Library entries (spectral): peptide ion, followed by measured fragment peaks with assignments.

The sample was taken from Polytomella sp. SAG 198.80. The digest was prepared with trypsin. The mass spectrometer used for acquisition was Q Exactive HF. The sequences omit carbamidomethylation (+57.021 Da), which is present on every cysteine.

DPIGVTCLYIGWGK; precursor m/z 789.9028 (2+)
productMz = 1233.6194; ab = 100
productMz = 1253.6254; ab = 63; ann = y11
productMz = 1097.5341; ab = 53; ann = y9
productMz = 1118.5925; ab = 44
productMz = 776.4435; ab = 41
productMz = 1003.5527; ab = 34
productMz = 447.2339; ab = 31; ann = y4
productMz = 663.3553; ab = 30
productMz = 383.1933; ab = 23; ann = b4
productMz = 560.3239; ab = 22; ann = y5
productMz = 996.4957; ab = 17; ann = y8
productMz = 723.3805; ab = 13; ann = y6
productMz = 326.1709; ab = 12; ann = b3
productMz = 213.0869; ab = 12; ann = b2
productMz = 1021.5320; ab = 11
productMz = 538.2311; ab = 11; ann = int(TCLY)
productMz = 801.3621; ab = 9
productMz = 535.2974; ab = 8
productMz = 129.1024; ab = 8; ann = y1-H2O
productMz = 185.0921; ab = 8; ann = a2
productMz = 308.1607; ab = 8; ann = b3-H2O
productMz = 120.0811; ab = 7
productMz = 763.4232; ab = 7
productMz = 640.3274; ab = 7
productMz = 390.2122; ab = 7; ann = y3
productMz = 482.2608; ab = 7; ann = b5
productMz = 284.1513; ab = 6
productMz = 375.1701; ab = 6; ann = int(TCL)
productMz = 183.1495; ab = 6; ann = int(PI-CO)
productMz = 676.4161; ab = 5
productMz = 204.1345; ab = 5; ann = y2
productMz = 647.3320; ab = 5
productMz = 434.2327; ab = 5
productMz = 608.3057; ab = 5
productMz = 136.0759; ab = 5; ann = imm Y
productMz = 175.1189; ab = 5
productMz = 393.2222; ab = 5
productMz = 566.2938; ab = 5
productMz = 583.3246; ab = 5
productMz = 227.1024; ab = 5
productMz = 398.1988; ab = 4
productMz = 365.1806; ab = 4; ann = b4-H2O
productMz = 459.2002; ab = 4
productMz = 437.1819; ab = 4; ann = int(CLY)
productMz = 524.2432; ab = 4
productMz = 544.2634; ab = 4
productMz = 454.2674; ab = 4; ann = a5
productMz = 159.0913; ab = 4; ann = imm W
productMz = 211.1440; ab = 3; ann = int(PI)
productMz = 147.1127; ab = 3; ann = y1
productMz = 322.1849; ab = 3
productMz = 228.1334; ab = 3
productMz = 268.1663; ab = 3; ann = int(PIG)
productMz = 294.1822; ab = 3
productMz = 201.1231; ab = 3; ann = int(VT)
productMz = 280.1660; ab = 3
productMz = 242.1480; ab = 3
productMz = 173.1286; ab = 3; ann = int(VT-CO)
productMz = 216.1350; ab = 3
productMz = 299.1733; ab = 3
productMz = 110.0715; ab = 2
productMz = 209.0921; ab = 2
productMz = 215.1388; ab = 2
productMz = 258.1443; ab = 2; ann = int(GVT)
Confidence: 0.99

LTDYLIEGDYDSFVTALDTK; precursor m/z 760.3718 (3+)
productMz = 648.3550; ab = 100; ann = y6
productMz = 747.4302; ab = 56; ann = y7
productMz = 1044.5265; ab = 52
productMz = 981.5197; ab = 46; ann = y9
productMz = 1193.6254; ab = 43
productMz = 931.4283; ab = 39
productMz = 606.3193; ab = 36; ann = b5
productMz = 1190.6437; ab = 35
productMz = 860.3951; ab = 28
productMz = 1157.5845; ab = 26
productMz = 1096.5424; ab = 24; ann = y10
productMz = 547.3071; ab = 22; ann = y5
productMz = 672.3724; ab = 20
productMz = 1020.4735; ab = 20; ann = b9
productMz = 894.4925; ab = 17; ann = y8
productMz = 946.5156; ab = 17
productMz = 493.2267; ab = 17; ann = b4
productMz = 248.1599; ab = 15; ann = y2
productMz = 363.1857; ab = 15; ann = y3
productMz = 120.0809; ab = 14; ann = imm F
productMz = 476.2709; ab = 13; ann = y4
productMz = 630.3333; ab = 13
productMz = 136.0757; ab = 12; ann = imm Y
productMz = 598.3672; ab = 12
productMz = 588.2999; ab = 12; ann = b5-H2O
productMz = 785.4297; ab = 11
productMz = 735.3531; ab = 11
productMz = 792.4210; ab = 10
productMz = 578.3152; ab = 10; ann = a5
productMz = 698.3628; ab = 9
productMz = 561.2941; ab = 9
productMz = 811.4369; ab = 9
productMz = 380.1460; ab = 9; ann = int(TDY)
productMz = 842.3787; ab = 9
productMz = 772.3286; ab = 9
productMz = 719.3947; ab = 8; ann = b6
productMz = 465.2342; ab = 8; ann = a4
productMz = 392.1823; ab = 7; ann = int(DYL)
productMz = 663.3290; ab = 7
productMz = 299.0618; ab = 7
productMz = 330.1661; ab = 6; ann = b3
productMz = 401.2063; ab = 6
productMz = 458.2545; ab = 6; ann = y4-H2O
productMz = 129.1022; ab = 5; ann = y1-H2O
productMz = 279.0976; ab = 5; ann = int(DY)
productMz = 312.1567; ab = 5; ann = b3-H2O
productMz = 528.2514; ab = 5
productMz = 419.1528; ab = 5
productMz = 260.1967; ab = 5
productMz = 550.8834; ab = 5
productMz = 556.2816; ab = 5
productMz = 523.2775; ab = 4
productMz = 500.2641; ab = 4
productMz = 277.1550; ab = 4; ann = int(YL)
productMz = 147.1125; ab = 4; ann = y1
productMz = 488.2381; ab = 4
productMz = 215.1389; ab = 4; ann = b2
productMz = 341.1458; ab = 4
productMz = 207.1130; ab = 3
productMz = 417.2095; ab = 3
productMz = 201.1228; ab = 3; ann = int(VT)
productMz = 390.2373; ab = 3; ann = int(YLI)
productMz = 243.1337; ab = 3; ann = int(IE)
productMz = 415.1897; ab = 3
Confidence: 0.99

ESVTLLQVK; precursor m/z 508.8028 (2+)
productMz = 788.4162; ab = 100
productMz = 701.4539; ab = 93; ann = y6
productMz = 201.1233; ab = 66
productMz = 487.3237; ab = 55; ann = y4
productMz = 600.4050; ab = 37; ann = y5
productMz = 830.4219; ab = 36
productMz = 587.3241; ab = 33
productMz = 618.3068; ab = 28
productMz = 992.4911; ab = 24
productMz = 726.4297; ab = 23
productMz = 415.1817; ab = 22
productMz = 374.2392; ab = 20; ann = y3
productMz = 381.1757; ab = 20
productMz = 489.2641; ab = 20
productMz = 261.1555; ab = 20
productMz = 357.2121; ab = 16; ann = y3-NH3
productMz = 229.1186; ab = 14
productMz = 731.3918; ab = 11
productMz = 399.1866; ab = 11; ann = b4-H2O
productMz = 199.0713; ab = 11; ann = b2-H2O
productMz = 242.1498; ab = 10
productMz = 800.5208; ab = 10; ann = y7
productMz = 246.1805; ab = 10; ann = y2
productMz = 286.1390; ab = 9
productMz = 129.1024; ab = 9; ann = y1-H2O
productMz = 498.3405; ab = 8
productMz = 641.3055; ab = 8
productMz = 175.1188; ab = 8
productMz = 120.0809; ab = 8
productMz = 456.2782; ab = 8; ann = int(TLLQ)
productMz = 215.1390; ab = 7
productMz = 500.2715; ab = 7
productMz = 136.0756; ab = 6
productMz = 494.2577; ab = 6
productMz = 147.1127; ab = 6; ann = y1
productMz = 305.1609; ab = 6
productMz = 652.3792; ab = 6
productMz = 183.1129; ab = 5
productMz = 328.2232; ab = 5; ann = int(TLL)
productMz = 358.1587; ab = 5
productMz = 226.1183; ab = 5
productMz = 528.2670; ab = 5
productMz = 555.3494; ab = 4
productMz = 217.0848; ab = 4
productMz = 187.1442; ab = 4
productMz = 270.1443; ab = 4
productMz = 466.2622; ab = 4
productMz = 298.1403; ab = 4; ann = b3-H2O
productMz = 189.0865; ab = 4; ann = a2
productMz = 499.7167; ab = 4
productMz = 537.3464; ab = 3
productMz = 157.1335; ab = 3
productMz = 346.6753; ab = 3
productMz = 143.1179; ab = 3
productMz = 130.0863; ab = 3; ann = y1-NH3
productMz = 245.0770; ab = 3
productMz = 434.2101; ab = 3
productMz = 300.1555; ab = 3
productMz = 227.1753; ab = 3
productMz = 296.1960; ab = 3
productMz = 471.2356; ab = 3
productMz = 252.1352; ab = 3
productMz = 393.2225; ab = 3
productMz = 383.2299; ab = 2
Confidence: 0.99

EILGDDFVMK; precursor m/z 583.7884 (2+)
productMz = 811.3599; ab = 100; ann = y7
productMz = 924.4449; ab = 69; ann = y8
productMz = 619.3541; ab = 47
productMz = 215.1379; ab = 37; ann = a2
productMz = 682.3366; ab = 31
productMz = 727.3849; ab = 24
productMz = 639.3134; ab = 21; ann = y5
productMz = 534.2142; ab = 18
productMz = 755.4783; ab = 18
productMz = 946.4239; ab = 16
productMz = 524.2878; ab = 15; ann = y4
productMz = 839.4334; ab = 15
productMz = 860.4576; ab = 13
productMz = 878.4456; ab = 13
productMz = 278.1509; ab = 13; ann = y2
productMz = 903.4678; ab = 13
productMz = 197.1274; ab = 12
productMz = 781.4048; ab = 12
productMz = 561.3098; ab = 11
productMz = 496.2368; ab = 10
productMz = 673.3724; ab = 10
productMz = 850.4177; ab = 10
productMz = 129.1017; ab = 10; ann = y1-H2O
productMz = 612.4079; ab = 10
productMz = 120.0803; ab = 10; ann = imm F
productMz = 407.1524; ab = 9
productMz = 677.2311; ab = 9
productMz = 294.1799; ab = 9
productMz = 506.2206; ab = 9
productMz = 522.3041; ab = 9
productMz = 435.1476; ab = 9; ann = int(GDDF)
productMz = 243.1323; ab = 8; ann = b2
productMz = 401.1660; ab = 8; ann = int(LGDD)
productMz = 377.2202; ab = 8; ann = y3
productMz = 820.4288; ab = 7
productMz = 355.1207; ab = 7
productMz = 548.2346; ab = 7
productMz = 520.2407; ab = 7
productMz = 175.1180; ab = 7
productMz = 147.1121; ab = 6; ann = y1
productMz = 136.0749; ab = 6
productMz = 263.1047; ab = 6
productMz = 235.1059; ab = 6
productMz = 288.0812; ab = 5; ann = int(GDD)
productMz = 362.1679; ab = 5; ann = int(DFV)
productMz = 665.2523; ab = 5
productMz = 602.3260; ab = 5
productMz = 481.2364; ab = 5
productMz = 595.3113; ab = 5
productMz = 580.3072; ab = 4
productMz = 286.1385; ab = 4; ann = int(LGD)
productMz = 310.2115; ab = 4
productMz = 555.2590; ab = 4
productMz = 567.2771; ab = 4
productMz = 558.2590; ab = 4
productMz = 239.1126; ab = 4
productMz = 169.1326; ab = 4
productMz = 373.1857; ab = 3
productMz = 211.1428; ab = 3
productMz = 378.1286; ab = 3; ann = int(DDF)
productMz = 455.2079; ab = 3
productMz = 226.1170; ab = 3
productMz = 503.2114; ab = 3
productMz = 201.1229; ab = 3
Confidence: 0.99